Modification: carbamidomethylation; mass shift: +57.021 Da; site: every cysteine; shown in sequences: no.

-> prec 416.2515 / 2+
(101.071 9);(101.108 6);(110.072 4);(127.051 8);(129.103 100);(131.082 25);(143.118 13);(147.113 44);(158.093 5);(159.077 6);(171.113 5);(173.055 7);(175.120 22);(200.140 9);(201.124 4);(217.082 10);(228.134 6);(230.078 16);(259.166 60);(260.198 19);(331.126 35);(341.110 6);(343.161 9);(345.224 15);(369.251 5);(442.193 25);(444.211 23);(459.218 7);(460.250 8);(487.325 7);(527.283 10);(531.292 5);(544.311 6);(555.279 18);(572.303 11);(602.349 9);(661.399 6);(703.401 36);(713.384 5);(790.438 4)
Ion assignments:
147.113  y1
260.198  y2
487.325  y4
602.349  y5
703.401  y6
459.218  b4
572.303  b5
129.103  y1-H2O
442.193  b4-NH3
555.279  b5-NH3
101.108  a1
544.311  a5
331.126  int. TDN
343.161  int. DNL
444.211  int. TDNL
Top hit: KTDNLLK (confidence 99%)
Mods: none | Formula: C36H66N10O12 | Intensity explained: 56% | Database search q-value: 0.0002 | Measured neutral mass: 830.488 Da

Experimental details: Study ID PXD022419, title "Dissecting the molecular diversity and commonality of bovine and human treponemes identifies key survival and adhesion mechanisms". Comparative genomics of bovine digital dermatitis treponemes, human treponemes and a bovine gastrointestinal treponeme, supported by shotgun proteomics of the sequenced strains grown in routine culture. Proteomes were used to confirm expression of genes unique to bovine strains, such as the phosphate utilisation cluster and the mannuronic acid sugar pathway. Sample conditions: organism: Treponema sp. T19; material: cell pellet. The protein sample was treated with trypsin for digestion. Mass spectrometer used: Q Exactive.